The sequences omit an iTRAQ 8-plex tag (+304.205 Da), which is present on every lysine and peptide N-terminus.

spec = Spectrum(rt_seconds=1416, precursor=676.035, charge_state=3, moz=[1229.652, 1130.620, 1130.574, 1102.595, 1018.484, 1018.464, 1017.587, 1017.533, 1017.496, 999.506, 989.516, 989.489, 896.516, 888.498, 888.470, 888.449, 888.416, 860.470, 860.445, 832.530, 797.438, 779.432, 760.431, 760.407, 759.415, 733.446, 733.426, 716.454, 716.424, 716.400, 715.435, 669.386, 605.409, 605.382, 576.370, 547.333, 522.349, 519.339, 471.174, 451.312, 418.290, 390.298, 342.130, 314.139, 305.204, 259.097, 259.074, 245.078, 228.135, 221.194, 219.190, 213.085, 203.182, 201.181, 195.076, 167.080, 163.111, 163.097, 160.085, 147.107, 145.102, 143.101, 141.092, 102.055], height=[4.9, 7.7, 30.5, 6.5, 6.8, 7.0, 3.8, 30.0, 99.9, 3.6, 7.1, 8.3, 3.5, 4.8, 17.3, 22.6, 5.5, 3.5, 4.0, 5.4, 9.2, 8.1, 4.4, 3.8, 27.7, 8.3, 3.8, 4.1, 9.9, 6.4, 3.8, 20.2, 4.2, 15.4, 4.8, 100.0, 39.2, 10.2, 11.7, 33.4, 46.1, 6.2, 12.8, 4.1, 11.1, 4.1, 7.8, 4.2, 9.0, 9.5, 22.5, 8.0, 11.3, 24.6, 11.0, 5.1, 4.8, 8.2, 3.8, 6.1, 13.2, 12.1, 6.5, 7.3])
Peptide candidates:
1) LEPDEEIVQM[Oxidation]AK, confident
Mods: oxidation on M10
Theoretical neutral mass: 2025.0914 Da
Matched intensity: 57%
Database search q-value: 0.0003
Source protein: Acetylornithine deacetylase (TEU_10340, A0A097QW49)
Neutral mass: 2025.083 Da
Identified fragments:
* 102.06 = imm. E
* 213.09 = internal PD
* 390.30 = a1
* 418.29 = b1
* 451.31 = y1
* 519.34 = a2
* 522.35 = y2
* 547.33 = b2
* 605.38 = y3-CH4SO
* 669.39 = y3
* 733.45 = y4-CH4SO
* 759.42 = b4
* 779.43 = y4-H2O
* 797.44 = y4
* 888.47 = b5
* 896.52 = y5
* 999.51 = b6-H2O
* 1017.50 = b6
* 1130.57 = b7
* 1229.65 = b8

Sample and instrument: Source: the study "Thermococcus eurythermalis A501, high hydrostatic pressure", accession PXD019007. Organism(s): Thermococcus eurythermalis. Sample details: strain: A501; material: cells; medium: Thermococcales rich medium; genome: CP008887-CP008888. Enzyme: trypsin. Mass spectrometer: TripleTOF 5600.